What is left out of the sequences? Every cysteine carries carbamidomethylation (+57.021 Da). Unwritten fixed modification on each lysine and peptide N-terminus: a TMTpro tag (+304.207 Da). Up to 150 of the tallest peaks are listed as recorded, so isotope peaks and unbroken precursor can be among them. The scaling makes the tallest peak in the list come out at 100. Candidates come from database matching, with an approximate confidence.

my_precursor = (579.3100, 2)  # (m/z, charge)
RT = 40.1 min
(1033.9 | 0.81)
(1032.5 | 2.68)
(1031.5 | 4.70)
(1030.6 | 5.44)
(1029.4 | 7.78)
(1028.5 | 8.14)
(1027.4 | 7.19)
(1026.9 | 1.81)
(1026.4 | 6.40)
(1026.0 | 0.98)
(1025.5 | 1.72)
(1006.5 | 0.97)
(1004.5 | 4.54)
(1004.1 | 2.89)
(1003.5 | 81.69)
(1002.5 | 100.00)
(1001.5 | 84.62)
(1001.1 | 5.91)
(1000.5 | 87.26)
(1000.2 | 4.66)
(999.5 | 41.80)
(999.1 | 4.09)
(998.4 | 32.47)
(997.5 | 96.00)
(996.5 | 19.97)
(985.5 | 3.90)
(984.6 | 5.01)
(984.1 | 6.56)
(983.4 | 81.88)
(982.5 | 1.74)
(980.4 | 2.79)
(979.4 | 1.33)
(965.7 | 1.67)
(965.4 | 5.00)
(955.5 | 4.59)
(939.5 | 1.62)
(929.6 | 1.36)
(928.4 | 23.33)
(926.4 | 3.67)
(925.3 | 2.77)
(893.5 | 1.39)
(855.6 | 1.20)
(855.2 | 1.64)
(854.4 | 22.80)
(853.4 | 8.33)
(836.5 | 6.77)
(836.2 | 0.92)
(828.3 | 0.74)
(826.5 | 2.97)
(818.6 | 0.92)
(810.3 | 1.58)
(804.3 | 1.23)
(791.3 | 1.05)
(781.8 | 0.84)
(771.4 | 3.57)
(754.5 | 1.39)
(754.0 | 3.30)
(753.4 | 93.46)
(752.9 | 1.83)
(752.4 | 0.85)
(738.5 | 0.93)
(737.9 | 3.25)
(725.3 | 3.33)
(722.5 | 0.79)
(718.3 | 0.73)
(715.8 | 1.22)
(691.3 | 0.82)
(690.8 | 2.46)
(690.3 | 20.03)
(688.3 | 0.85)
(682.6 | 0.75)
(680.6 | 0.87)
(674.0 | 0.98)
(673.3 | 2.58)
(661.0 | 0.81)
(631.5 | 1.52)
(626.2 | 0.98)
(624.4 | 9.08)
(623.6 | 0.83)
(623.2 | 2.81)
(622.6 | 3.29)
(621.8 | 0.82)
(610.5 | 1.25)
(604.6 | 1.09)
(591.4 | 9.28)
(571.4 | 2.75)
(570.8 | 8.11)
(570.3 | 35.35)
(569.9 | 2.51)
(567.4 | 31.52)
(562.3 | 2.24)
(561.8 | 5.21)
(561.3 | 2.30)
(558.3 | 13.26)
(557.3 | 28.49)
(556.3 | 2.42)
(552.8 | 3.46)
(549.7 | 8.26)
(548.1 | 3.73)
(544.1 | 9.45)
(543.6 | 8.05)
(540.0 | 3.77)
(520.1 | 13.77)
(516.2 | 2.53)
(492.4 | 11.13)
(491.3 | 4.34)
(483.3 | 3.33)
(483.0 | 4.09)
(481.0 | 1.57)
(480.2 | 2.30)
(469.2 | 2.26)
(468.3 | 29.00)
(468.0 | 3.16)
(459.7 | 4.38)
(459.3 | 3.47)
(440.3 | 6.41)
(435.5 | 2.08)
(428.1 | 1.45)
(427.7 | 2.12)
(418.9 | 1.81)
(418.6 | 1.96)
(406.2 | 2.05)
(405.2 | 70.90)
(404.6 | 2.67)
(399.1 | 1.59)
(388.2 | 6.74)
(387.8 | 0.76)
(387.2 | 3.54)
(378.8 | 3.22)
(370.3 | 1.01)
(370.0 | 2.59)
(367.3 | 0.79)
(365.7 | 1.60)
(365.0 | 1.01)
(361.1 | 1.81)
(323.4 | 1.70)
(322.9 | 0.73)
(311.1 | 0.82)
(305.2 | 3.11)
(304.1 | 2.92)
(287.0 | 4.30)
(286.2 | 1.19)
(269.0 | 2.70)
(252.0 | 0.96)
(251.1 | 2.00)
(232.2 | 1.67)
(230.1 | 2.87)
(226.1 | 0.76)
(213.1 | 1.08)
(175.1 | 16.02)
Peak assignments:
ion	m/z
y1	175.1
y2	304.1
y3	405.2
y5	591.4
y6	690.3
b1	468.3
b2	567.4
b3	624.4
b4	753.4
b5	854.4
b6	983.4
y3-H2O	387.2
y3-NH3	388.2
y4-H2O	516.2
y6-NH3	673.3
b5-H2O	836.5
a1	440.3
a5	826.5
a6	955.5
p-H2O 2+	570.3
y3 isotope	406.2
b1 isotope	469.2
b5 isotope	855.2
Shortlist:
  YVGETER (prob. 99%)
Mods: only the fixed ones | Chemical formula: C44[13C]7H81N11[15N]2O17 | Monoisotopic mass: 1156.6049 Da | Precursor error: +0.5 ppm | Share of listed intensity explained: 33% | Backbone bonds with an ion: 6 of 6 | Source protein: AAA ATPase forming ring-shaped complexes (arc, A0A291Q4L0) | Protein's organism: Streptomyces formicae | Neutral mass: 1156.605 Da | Order taken from the database: none

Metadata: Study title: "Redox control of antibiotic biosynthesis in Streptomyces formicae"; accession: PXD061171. Organism(s): Streptomyces formicae. Sample conditions: material: whole-cell biomass; medium: SFM agar; time: 5 days growth. The protein sample was treated with trypsin for digestion. Acquired on Orbitrap Eclipse with CID. Fragment m/z values are accurate only to about 0.5.